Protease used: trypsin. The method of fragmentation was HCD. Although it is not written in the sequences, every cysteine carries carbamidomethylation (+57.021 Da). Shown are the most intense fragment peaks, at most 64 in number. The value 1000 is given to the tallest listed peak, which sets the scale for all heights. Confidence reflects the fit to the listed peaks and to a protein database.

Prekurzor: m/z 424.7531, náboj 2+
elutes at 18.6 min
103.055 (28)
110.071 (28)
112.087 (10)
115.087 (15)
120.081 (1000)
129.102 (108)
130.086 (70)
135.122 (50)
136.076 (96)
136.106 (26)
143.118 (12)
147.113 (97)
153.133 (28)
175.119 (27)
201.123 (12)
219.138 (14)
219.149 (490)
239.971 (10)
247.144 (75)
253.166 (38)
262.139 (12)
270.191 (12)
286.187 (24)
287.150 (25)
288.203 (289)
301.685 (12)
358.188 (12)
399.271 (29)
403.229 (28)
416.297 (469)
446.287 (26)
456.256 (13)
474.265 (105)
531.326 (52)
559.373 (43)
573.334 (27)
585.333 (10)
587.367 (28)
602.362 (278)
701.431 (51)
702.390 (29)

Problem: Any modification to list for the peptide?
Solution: No, none to report.

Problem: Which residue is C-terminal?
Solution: The residue is lysine (K).

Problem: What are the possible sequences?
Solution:
1) FVADLRK: 0.99

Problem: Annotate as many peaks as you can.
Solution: 147.113 [y1] | 416.297 [y3] | 531.326 [y4] | 602.362 [y5] | 301.685 [y5^2] | 701.431 [y6] | 247.144 [b2] | 702.390 [b6] | 129.102 [y1-18] | 130.086 [y1-17] | 286.187 [y2-17] | 399.271 [y3-17] | 585.333 [y5-17] | 219.149 [a2] | 270.191 [int. LR] | 456.256 [int. ADLR] | 112.087 [imm R-17] | 120.081 [imm F]

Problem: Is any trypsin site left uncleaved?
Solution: 1, located after R6.

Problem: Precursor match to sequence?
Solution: m/z (calc) = 424.7531; error = +0.1 ppm.

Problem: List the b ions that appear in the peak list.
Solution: b2 and b6.

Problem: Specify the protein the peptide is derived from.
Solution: Phosphomannomutase 2 (Pmm2, Q9Z2M7), residues 153 to 159.